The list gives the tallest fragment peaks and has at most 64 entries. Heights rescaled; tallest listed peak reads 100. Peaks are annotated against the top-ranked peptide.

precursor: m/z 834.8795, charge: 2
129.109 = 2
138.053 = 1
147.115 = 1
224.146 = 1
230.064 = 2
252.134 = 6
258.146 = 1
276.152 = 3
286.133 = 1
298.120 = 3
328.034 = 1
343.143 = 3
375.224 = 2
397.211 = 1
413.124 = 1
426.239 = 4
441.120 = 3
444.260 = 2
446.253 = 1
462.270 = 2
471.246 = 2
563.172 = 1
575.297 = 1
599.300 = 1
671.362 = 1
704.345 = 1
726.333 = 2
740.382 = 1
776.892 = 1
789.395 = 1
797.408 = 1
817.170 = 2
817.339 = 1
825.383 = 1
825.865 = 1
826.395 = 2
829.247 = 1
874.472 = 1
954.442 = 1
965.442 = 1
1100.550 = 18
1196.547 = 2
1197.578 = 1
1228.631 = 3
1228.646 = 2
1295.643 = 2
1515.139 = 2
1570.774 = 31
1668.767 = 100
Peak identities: y1 +K (147.115), y2 +E (276.152), y3 +V (375.224), y4 +A (446.253), y5 +E (575.297), y6 +E (704.345), y10 (1100.550), y11 +K (1228.646), y12(2+) +I (671.362), b2 +S[Phospho]C[Carbamidomethyl] (328.034), b3 +I (441.120), y2-H2O (258.146), b2-H3PO4 (230.064), b3-H3PO4 (343.143), b4-H3PO4 (471.246), b11-H3PO4 (1196.547), b12-H3PO4 (1295.643), a3 (413.124), parent-H2O(2+) (825.865)
Candidate sequences:
1. S[Phospho]C[Carbamidomethyl]IKPEAVEEAVEK (prob. 0.99)
Modifications: phosphorylation on S1 and carbamidomethylation on C2
Intensity explained: 22%
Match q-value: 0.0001
Order not shown by the fragments: S1-C2, P5-V8

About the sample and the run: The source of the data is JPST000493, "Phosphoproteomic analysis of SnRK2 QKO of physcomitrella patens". The sample: organism: Physcomitrella patens. The proteins underwent trypsin digestion. Data acquired on TripleTOF 5600.